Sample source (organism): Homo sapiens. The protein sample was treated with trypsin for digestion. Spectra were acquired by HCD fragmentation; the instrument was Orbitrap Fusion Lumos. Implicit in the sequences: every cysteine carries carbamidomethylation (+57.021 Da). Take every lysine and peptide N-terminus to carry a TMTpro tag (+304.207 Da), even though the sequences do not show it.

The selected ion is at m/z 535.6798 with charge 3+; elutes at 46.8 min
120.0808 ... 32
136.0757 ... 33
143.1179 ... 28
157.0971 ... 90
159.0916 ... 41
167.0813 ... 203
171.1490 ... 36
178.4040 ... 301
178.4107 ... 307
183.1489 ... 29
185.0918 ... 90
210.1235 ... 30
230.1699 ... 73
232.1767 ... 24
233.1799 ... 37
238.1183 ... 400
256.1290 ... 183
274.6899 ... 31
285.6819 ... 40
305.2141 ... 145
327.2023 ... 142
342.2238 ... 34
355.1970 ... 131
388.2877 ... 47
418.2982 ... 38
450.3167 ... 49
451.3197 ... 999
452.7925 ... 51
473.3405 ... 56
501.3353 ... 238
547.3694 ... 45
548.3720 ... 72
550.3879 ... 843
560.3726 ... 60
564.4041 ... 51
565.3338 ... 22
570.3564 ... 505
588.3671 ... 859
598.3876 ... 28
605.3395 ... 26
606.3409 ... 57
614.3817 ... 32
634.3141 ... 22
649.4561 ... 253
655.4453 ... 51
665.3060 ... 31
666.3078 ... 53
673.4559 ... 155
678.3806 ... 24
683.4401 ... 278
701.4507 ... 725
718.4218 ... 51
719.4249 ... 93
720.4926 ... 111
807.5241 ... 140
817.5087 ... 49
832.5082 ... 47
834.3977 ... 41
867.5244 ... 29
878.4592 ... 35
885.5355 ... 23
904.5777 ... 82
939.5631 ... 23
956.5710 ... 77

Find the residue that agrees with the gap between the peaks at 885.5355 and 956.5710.
A difference of 71.0355 is observed; it matches alanine (A), residue mass 71.0371.

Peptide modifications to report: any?
No, none to report.

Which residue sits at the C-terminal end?
Lysine, K.

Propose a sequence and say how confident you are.
1) PVSIPSAVVK: 99%

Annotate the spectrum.
m/z 157.0971: internal-PS-CO
m/z 167.0813: internal-PS-H2O
m/z 185.0918: internal-PS
m/z 238.1183: internal-PSA-H2O
m/z 256.1290: internal-PSA
m/z 305.2141: intact tag
m/z 355.1970: internal-PSAV
m/z 451.3197: y1
m/z 452.7925: y6^2+
m/z 473.3405: a2
m/z 501.3353: b2
m/z 550.3879: y2
m/z 560.3726: a3
m/z 570.3564: b3-H2O
m/z 588.3671: b3
m/z 649.4561: y3
m/z 673.4559: a4
m/z 683.4401: b4-H2O
m/z 701.4507: b4
m/z 720.4926: y4
m/z 807.5241: y5
m/z 867.5244: b6-H2O
m/z 885.5355: b6
m/z 904.5777: y6
m/z 956.5710: b7

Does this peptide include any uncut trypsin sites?
No missed sites.

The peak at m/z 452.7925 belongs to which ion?
The peak at m/z 452.7925 is the ion y6^2+, which here means the last 6 residues (PSAVVK), charge 2+.

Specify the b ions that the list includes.
b2, b3, b4, b6 and b7.

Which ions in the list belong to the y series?
y1, y2, y3, y4, y5 and y6.